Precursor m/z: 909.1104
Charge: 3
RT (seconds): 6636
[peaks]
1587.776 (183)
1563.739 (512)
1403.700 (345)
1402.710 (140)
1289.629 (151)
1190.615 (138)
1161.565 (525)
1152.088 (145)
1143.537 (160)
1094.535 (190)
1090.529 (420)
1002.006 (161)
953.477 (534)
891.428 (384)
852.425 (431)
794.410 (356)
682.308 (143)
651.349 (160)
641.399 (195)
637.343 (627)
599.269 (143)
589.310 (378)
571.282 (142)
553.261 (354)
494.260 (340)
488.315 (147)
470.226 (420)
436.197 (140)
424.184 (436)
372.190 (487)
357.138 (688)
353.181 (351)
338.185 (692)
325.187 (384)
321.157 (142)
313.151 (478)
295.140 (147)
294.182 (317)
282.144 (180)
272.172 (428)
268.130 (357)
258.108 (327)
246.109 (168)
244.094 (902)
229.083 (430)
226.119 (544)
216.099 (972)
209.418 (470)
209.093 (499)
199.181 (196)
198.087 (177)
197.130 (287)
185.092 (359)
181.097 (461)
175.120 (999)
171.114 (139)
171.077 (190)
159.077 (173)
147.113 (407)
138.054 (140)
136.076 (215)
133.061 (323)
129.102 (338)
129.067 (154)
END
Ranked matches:
1. (-17.03)-QPSQPTTSQSLGQLQAHTGSAPGPNPR 0.99
Elemental formula: C114H181N37O41
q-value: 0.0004
From protein: Synaptotagmin 7 (SYT7, A0ABI7Z8A9)
Species: Felis catus
Precursor neutral mass: 2724.309 Da
Residues whose order the peaks leave open: Q1-P2, S3-Q4, P5-T7, S8-L11, G12-Q13, G19-A21, P22-N25
Fragment ions:
- y1, 175.12
- a2, 181.10
- int. GSA-H2O, 198.09
- b2, 209.09
- int. GSA, 216.10
- int. APG, 226.12
- int. TGS, 246.11
- a3, 268.13
- y2, 272.17
- int. PSQ-H2O, 295.14
- int. PSQ, 313.15
- b4, 424.18
- y6, 637.34
- y16++, 794.41
- y9, 852.43
- y10, 953.48
- y20++, 1002.01
- y11, 1090.53
- y22-NH3++, 1094.54
- y12, 1161.57
- y13, 1289.63
- y14, 1402.71
- y16, 1587.78

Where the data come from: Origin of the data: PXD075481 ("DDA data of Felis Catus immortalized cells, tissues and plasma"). Sample organism: Felis catus. Recorded for this sample: material: brain tissue; health: healthy. The protease used was trypsin. Peptides were fragmented with HCD and the spectra were recorded on Q Exactive HF.